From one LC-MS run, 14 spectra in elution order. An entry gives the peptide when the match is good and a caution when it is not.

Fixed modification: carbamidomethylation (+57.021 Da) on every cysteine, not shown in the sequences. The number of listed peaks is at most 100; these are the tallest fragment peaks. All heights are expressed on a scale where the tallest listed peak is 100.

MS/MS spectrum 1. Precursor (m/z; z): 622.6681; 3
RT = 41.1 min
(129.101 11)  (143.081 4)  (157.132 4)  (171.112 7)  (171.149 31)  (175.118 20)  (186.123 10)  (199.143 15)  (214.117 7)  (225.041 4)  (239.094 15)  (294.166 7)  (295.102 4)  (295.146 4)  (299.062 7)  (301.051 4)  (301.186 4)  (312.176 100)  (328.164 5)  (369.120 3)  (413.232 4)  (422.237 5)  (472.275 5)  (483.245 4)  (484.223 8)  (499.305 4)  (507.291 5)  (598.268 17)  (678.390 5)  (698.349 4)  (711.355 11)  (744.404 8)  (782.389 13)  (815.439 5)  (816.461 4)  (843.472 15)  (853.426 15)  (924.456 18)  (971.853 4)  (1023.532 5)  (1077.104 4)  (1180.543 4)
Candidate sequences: {"VVGKNPTFVAAALNGN[+0.9840]HR": "95%"}
What each peak is:
- 143.081: int AA
- 171.112: int VA
- 171.149: a2
- 175.118: y1
- 186.123: int GK
- 199.143: b2
- 214.117: int AAA
- 294.166: y2-H2O
- 295.146: y2-NH3
- 312.176: y2
- 413.232: b8-H2O++
- 422.237: b8++
- 484.223: y4
- 507.291: b10++
- 598.268: y5
- 678.390: b7-H2O
- 711.355: y6
- 782.389: y7
- 843.472: b8
- 853.426: y8
- 924.456: y9
- 1023.532: y10

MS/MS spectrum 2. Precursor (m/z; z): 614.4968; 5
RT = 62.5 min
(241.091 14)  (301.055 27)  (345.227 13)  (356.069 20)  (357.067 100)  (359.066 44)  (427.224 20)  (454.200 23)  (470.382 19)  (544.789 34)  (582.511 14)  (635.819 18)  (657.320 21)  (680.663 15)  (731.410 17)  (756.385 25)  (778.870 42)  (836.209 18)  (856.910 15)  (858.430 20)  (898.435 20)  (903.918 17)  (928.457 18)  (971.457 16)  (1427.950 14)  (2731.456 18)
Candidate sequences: {"THTNPLSFMPSAAGVGSAAAFGHSAEHMKR via the M+1 peak": "60%", "other": "40%"}
What each peak is:
- 454.200: b4
- 635.819: y11++
- 778.870: y15++
- 856.910: y17++
- 858.430: y7
- 898.435: b8
- 971.457: y20++

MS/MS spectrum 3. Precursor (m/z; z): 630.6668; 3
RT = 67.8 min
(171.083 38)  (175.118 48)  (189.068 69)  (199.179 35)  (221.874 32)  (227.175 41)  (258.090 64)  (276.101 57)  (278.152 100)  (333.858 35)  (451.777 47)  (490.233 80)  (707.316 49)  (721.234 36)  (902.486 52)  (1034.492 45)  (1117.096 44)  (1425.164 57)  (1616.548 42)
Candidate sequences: {"MGSVVEATVLANVKPDMK via the M+1 peak": "90%"}
What each peak is:
- 189.068: b2
- 258.090: b3-H2O
- 276.101: b3
- 278.152: y2
- 490.233: y4
- 902.486: y8

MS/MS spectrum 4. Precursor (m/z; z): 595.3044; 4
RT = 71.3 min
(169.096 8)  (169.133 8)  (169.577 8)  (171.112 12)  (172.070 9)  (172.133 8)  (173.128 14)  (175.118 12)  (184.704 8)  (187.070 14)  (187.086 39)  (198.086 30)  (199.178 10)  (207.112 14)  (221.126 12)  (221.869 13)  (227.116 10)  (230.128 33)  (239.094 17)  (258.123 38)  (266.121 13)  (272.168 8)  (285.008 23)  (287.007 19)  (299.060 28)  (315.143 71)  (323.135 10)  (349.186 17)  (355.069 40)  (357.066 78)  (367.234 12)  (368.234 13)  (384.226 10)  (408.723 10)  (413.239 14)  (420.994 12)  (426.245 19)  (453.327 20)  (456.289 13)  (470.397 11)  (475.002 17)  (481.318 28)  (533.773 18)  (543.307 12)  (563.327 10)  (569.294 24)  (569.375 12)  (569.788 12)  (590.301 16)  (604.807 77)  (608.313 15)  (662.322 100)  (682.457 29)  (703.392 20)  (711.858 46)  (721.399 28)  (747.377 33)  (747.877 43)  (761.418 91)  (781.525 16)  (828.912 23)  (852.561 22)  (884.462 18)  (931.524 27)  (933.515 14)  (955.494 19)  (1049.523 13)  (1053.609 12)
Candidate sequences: {"AGHLGATLYAVDAASYFSRPGPR via the M+1 peak": "99%"}
What each peak is:
- 175.118: y1
- 266.121: b3
- 272.168: y2
- 408.723: y7++
- 426.245: y4
- 533.773: y9++
- 569.294: y10++
- 590.301: b7-H2O
- 604.807: y11++
- 608.313: b7
- 662.322: y12++
- 703.392: b8-H2O
- 711.858: y13++
- 721.399: b8
- 747.377: y14++
- 747.877: y14++ M+1
- 828.912: y15++
- 884.462: b9
- 955.494: b10
- 1049.523: y9-NH3

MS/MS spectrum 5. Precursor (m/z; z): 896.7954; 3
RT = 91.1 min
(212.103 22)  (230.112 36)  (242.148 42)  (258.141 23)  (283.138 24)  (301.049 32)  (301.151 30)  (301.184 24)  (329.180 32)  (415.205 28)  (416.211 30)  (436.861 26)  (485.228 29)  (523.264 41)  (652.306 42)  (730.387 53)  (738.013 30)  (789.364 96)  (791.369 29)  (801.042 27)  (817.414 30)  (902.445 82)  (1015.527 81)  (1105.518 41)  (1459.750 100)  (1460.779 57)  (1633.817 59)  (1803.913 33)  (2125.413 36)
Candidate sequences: {"GIADGLQASAAVSSPTFVLIHEYQGR via the M+1 peak": "90%"}
What each peak is:
- 212.103: int ASA-H2O
- 230.112: int ASA
- 242.148: b3
- 301.151: int ASAA
- 329.180: int SAAV
- 523.264: y4
- 652.306: y5
- 730.387: y12++
- 789.364: y6
- 817.414: y14++
- 902.445: y7
- 1015.527: y8
- 1459.750: y12
- 1633.817: y14
- 1803.913: y16

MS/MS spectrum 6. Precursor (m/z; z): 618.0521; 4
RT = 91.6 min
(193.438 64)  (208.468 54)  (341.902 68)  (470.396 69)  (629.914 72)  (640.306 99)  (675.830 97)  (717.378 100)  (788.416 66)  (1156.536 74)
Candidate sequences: {"KM[+15.9949]DTFIHYAVGAAQMAVDDAGLK via the M+1 peak": "60%", "other": "40%"}
What each peak is:
- 640.306: b11++
- 675.830: b12++
- 717.378: y7
- 788.416: y8

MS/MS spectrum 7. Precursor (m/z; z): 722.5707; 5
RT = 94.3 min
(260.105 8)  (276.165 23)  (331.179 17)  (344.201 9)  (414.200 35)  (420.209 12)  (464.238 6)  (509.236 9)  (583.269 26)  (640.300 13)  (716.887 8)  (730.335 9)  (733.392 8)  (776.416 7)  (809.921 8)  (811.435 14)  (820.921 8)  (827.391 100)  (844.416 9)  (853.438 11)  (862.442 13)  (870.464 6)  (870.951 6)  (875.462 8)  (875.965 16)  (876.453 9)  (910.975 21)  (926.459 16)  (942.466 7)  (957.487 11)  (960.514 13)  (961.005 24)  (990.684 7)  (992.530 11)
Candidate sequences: {"M[+15.9949]AGVGGQGVVTGSHILSTAVINAGGESTIVPFYGSEK via the M+2 peak": "50%", "MAGVGGQGVVTGSH[+15.9949]ILSTAVINAGGESTIVPFYGSEK via the M+2 peak": "5%", "other": "45%"}
The peaks do not settle the modification site.
What each peak is (first sequence):
- 414.200: y7++
- 420.209: y4
- 583.269: y5
- 730.335: y6
- 827.391: y7
- 910.975: b20-H2O++
- 926.459: y8

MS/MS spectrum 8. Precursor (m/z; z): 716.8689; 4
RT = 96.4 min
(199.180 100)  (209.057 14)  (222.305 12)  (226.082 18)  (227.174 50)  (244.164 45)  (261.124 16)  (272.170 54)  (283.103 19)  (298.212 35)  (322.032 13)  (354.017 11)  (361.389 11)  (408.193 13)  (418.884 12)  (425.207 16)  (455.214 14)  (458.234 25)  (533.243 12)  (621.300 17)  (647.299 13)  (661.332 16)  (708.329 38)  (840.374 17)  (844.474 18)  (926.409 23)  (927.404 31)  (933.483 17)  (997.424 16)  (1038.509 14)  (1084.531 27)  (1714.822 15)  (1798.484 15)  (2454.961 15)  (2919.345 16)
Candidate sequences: {"LIAVGQNPDEIYKGLVDEFTKCEPK via the M+1 peak": "90%"}
What each peak is:
- 199.180: a2
- 227.174: b2
- 244.164: y2
- 298.212: b3
- 455.214: int PDEI
- 533.243: y4
- 661.332: y5
- 1038.509: y8
- 1084.531: y18++

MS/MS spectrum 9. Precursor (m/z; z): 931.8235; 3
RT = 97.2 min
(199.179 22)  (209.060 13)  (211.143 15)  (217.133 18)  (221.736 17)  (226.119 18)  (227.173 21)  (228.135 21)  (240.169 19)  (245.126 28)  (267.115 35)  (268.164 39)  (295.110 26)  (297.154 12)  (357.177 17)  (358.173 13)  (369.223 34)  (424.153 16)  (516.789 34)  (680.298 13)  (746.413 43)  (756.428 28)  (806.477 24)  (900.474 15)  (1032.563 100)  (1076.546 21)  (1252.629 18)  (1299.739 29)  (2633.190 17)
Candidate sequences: {"MYEAVVKGEPFLEPGLPESFNVLVK via the M+1 peak": "60%", "other": "40%"}
What each peak is:
- 267.115: a2
- 268.164: int PGL
- 295.110: b2
- 424.153: b3
- 516.789: y9++
- 806.477: y7
- 1032.563: y9
- 1299.739: y12

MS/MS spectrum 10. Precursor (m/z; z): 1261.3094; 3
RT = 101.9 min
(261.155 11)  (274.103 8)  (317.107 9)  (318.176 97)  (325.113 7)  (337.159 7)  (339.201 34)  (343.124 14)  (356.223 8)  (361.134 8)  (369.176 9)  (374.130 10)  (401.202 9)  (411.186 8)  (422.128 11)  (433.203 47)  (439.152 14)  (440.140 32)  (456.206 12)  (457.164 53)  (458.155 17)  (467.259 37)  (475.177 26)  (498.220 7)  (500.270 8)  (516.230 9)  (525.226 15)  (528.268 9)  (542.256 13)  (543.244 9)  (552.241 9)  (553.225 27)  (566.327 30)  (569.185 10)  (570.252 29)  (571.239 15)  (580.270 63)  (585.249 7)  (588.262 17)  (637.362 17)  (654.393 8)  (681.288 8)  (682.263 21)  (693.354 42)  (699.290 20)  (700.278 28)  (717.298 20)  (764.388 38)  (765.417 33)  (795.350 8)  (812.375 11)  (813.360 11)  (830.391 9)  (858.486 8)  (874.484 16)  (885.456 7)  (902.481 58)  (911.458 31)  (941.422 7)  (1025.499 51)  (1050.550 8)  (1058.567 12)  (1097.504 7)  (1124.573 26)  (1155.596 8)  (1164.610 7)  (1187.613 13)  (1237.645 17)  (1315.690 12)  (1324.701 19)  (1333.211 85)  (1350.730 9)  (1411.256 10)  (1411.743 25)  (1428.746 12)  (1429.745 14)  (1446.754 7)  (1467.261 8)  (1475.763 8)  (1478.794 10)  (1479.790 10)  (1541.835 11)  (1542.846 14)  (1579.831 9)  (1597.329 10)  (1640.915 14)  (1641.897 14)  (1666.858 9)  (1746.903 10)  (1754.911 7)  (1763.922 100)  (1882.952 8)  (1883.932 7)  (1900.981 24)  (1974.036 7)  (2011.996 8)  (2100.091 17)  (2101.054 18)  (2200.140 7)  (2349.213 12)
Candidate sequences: {"NSDGTIEIEGVPQIQVAQHPSTGALLVNFALFDGGGK via the M+2 peak": "99%"}
What each peak is:
- 261.155: y3
- 274.103: int DGT
- 317.107: b3
- 318.176: y4
- 337.159: int AQH
- 339.201: int PQI
- 361.134: int SDGT
- 374.130: b4
- 401.202: int GTIE
- 433.203: y5
- 457.164: b5-H2O
- 458.155: b5-NH3
- 467.259: int PQIQ
- 475.177: b5
- 566.327: int PQIQV
- 570.252: b6-H2O
- 571.239: b6-NH3
- 580.270: y6
- 588.262: b6
- 637.362: int PQIQVA
- 693.354: y7
- 699.290: b7-H2O
- 700.278: b7-NH3
- 717.298: b7
- 764.388: y8
- 812.375: b8-H2O
- 813.360: b8-NH3
- 830.391: b8
- 911.458: y9
- 941.422: b9-H2O
- 1025.499: y10
- 1050.550: y21++
- 1097.504: b11-H2O
- 1124.573: y11
- 1155.596: y23-NH3++
- 1237.645: y12
- 1324.701: y26-NH3++
- 1333.211: y26++
- 1350.730: y13
- 1411.256: y28++
- 1467.261: y29-NH3++
- 1475.763: y29++
- 1478.794: y15
- 1479.790: y15 M+1
- 1579.831: y16
- 1666.858: y17
- 1746.903: y18-NH3
- 1763.922: y18
- 1882.952: y19-H2O
- 1883.932: y19-NH3
- 1900.981: y19
- 2011.996: y20-NH3
- 2100.091: y21

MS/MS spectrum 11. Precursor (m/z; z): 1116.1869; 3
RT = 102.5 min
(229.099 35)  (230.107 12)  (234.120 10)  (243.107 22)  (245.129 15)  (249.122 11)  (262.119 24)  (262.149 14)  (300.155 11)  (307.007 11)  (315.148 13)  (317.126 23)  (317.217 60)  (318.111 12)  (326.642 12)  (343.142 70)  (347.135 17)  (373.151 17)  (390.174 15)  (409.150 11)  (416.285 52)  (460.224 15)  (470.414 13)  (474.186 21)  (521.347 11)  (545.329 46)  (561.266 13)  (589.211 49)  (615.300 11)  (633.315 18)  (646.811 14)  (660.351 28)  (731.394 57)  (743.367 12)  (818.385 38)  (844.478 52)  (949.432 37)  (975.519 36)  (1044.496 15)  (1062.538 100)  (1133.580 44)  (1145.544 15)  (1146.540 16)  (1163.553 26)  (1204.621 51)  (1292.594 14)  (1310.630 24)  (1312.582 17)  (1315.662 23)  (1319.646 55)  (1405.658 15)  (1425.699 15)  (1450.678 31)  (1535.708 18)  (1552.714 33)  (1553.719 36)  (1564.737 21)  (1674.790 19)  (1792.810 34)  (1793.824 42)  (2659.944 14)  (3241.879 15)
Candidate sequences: {"KLMEMGQMLTFNQPMNMDAASMIADEVGIK via the M+2 peak": "95%"}
What each peak is:
- 229.099: int PM
- 243.107: int NQ
- 245.129: int LM
- 249.122: int TF
- 262.119: int FN
- 300.155: int IAD
- 317.126: int MGQ
- 317.217: y3
- 318.111: int EMG
- 343.142: int PMN
- 390.174: int FNQ
- 416.285: y4
- 474.186: int PMNM
- 545.329: y5
- 589.211: int PMNMD
- 615.300: b5-H2O
- 633.315: b5
- 646.811: b11-H2O++
- 660.351: y6
- 731.394: y7
- 818.385: b7
- 844.478: y8
- 949.432: b8
- 975.519: y9
- 1044.496: b9-H2O
- 1062.538: y10
- 1133.580: y11
- 1145.544: b10-H2O
- 1146.540: b10-NH3
- 1163.553: b10
- 1204.621: y12
- 1292.594: b11-H2O
- 1310.630: b11
- 1319.646: y13
- 1450.678: y14
- 1535.708: b13-NH3
- 1552.714: b13
- 1553.719: b13 M+1
- 1564.737: y15
- 1792.810: y17
- 1793.824: y17 M+1

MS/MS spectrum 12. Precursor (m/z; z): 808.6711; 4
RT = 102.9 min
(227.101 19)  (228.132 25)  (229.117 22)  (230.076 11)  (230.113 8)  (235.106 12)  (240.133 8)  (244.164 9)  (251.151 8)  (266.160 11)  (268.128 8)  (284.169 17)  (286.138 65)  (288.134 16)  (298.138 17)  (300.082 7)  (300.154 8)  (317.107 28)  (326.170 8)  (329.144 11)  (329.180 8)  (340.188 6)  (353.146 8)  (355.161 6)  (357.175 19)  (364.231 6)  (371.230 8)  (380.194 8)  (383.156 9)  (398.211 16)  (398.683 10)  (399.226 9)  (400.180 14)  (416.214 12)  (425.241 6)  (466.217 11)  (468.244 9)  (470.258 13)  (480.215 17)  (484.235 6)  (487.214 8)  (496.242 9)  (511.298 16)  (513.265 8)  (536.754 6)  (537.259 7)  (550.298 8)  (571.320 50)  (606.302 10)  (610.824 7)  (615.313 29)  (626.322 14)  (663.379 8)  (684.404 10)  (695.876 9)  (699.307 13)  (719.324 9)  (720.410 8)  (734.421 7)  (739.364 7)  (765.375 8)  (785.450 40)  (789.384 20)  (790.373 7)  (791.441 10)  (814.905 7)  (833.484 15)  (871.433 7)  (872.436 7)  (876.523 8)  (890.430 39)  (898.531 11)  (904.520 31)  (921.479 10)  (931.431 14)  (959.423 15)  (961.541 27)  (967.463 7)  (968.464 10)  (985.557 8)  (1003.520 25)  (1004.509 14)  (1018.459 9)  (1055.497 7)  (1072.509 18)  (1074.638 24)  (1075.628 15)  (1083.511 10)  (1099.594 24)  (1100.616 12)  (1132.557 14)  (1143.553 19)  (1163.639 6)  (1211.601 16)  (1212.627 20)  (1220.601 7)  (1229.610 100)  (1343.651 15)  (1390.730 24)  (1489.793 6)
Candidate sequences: {"GIDAIIHLAGLSNDVLGDLNPELTYDINHK via the M+1 peak": "99%"}
What each peak is:
- 227.101: int PE
- 228.132: int LN
- 229.117: int ID
- 230.076: int ND
- 251.151: int IH
- 266.160: y2-H2O
- 268.128: b3-H2O
- 284.169: y2
- 286.138: b3
- 300.154: int IDA
- 317.107: int SND
- 329.144: int NDV
- 329.180: a4
- 357.175: b4
- 364.231: int IIH
- 398.211: y3
- 400.180: int GDLN
- 470.258: b5
- 480.215: int DINH
- 511.298: y4
- 606.302: y10-H2O++
- 615.313: y10++
- 626.322: y5
- 719.324: int PELTYD
- 789.384: y6
- 814.905: y14++
- 833.484: b8
- 871.433: y15++
- 876.523: a9
- 890.430: y7
- 904.520: b9
- 961.541: b10
- 1003.520: y8
- 1074.638: b11
- 1132.557: y9
- 1211.601: y10-H2O
- 1212.627: b24-H2O++
- 1229.610: y10
- 1343.651: y11
- 1390.730: b14
- 1489.793: b15

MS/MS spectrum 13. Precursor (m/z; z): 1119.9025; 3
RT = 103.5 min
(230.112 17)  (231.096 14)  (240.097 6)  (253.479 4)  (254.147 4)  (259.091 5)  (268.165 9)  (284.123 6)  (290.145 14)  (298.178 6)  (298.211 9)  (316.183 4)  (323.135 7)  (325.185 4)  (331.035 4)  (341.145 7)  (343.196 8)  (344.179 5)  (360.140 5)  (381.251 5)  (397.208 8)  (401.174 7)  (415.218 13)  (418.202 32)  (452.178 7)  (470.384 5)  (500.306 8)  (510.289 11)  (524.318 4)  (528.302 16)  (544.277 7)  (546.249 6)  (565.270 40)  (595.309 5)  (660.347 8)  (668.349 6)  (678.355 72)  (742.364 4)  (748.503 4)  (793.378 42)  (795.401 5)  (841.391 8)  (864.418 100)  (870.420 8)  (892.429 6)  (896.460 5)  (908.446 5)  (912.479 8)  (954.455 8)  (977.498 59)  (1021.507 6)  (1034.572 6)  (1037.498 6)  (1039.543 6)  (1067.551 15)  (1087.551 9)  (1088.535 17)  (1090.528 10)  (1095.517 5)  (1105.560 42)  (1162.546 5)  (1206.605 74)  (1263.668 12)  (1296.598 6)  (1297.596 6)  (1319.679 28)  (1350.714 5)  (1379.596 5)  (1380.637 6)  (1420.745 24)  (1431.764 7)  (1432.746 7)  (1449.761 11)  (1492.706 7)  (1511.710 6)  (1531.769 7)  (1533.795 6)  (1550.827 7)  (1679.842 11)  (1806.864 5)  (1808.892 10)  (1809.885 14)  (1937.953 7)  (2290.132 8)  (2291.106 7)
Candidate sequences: {"ILATEIMSAHPVSVTEEQTLTQIADLFQDR via the M+1 peak": "99%"}
What each peak is:
- 230.112: int QT
- 231.096: int TE
- 259.091: int EE
- 290.145: y2
- 298.211: b3
- 316.183: int TLT
- 325.185: int QTL-H2O
- 343.196: int QTL
- 344.179: int TEI
- 360.140: int TEE
- 381.251: b4-H2O
- 401.174: y3-NH3
- 415.218: int LATE
- 418.202: y3
- 500.306: a5
- 510.289: b5-H2O
- 528.302: b5
- 544.277: y9-H2O++
- 565.270: y4
- 660.347: y11++
- 678.355: y5
- 793.378: y6
- 864.418: y7
- 912.479: b9-H2O
- 954.455: y16++
- 977.498: y8
- 1067.551: b10
- 1087.551: y9-H2O
- 1088.535: y9-NH3
- 1105.560: y9
- 1206.605: y10
- 1263.668: b12
- 1319.679: y11
- 1350.714: b13
- 1420.745: y12
- 1431.764: b14-H2O
- 1449.761: b14
- 1531.769: y13-NH3
- 1550.827: b15
- 1679.842: b16
- 1806.864: y15
- 1808.892: b17
- 1809.885: b17 M+1
- 2290.132: y20

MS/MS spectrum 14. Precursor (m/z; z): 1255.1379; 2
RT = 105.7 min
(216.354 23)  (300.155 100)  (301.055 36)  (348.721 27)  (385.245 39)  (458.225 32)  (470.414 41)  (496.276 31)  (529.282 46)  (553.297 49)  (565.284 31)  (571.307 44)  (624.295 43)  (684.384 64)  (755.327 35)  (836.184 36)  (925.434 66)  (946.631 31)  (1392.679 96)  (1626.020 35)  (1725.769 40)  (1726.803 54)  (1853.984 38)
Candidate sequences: {"ADLLTGIVGEFPELQGIMGGEYAK via the M+1 peak": "90%"}
What each peak is:
- 300.155: b3
- 385.245: int LLTG
- 496.276: b5-H2O
- 553.297: b6-H2O
- 571.307: b6
- 624.295: y6
- 684.384: b7
- 755.327: y7
- 925.434: y9
- 1392.679: y13

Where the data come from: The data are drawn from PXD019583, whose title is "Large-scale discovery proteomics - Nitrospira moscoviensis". The sample analysed here came from Nitrospira moscoviensis. Recorded for this sample: run type: fraction series; strain: M-1; genome: NZ_CP011801.1; material: cells; medium: NOB mineral salts medium with nitrite; setting: membrane bioreactor, steady state; extract: soluble protein fraction, high pH reversed-phase fractionated; fraction: high pH fraction 7. Digestion of the proteins employed trypsin. Tandem mass spectra were obtained on Q Exactive.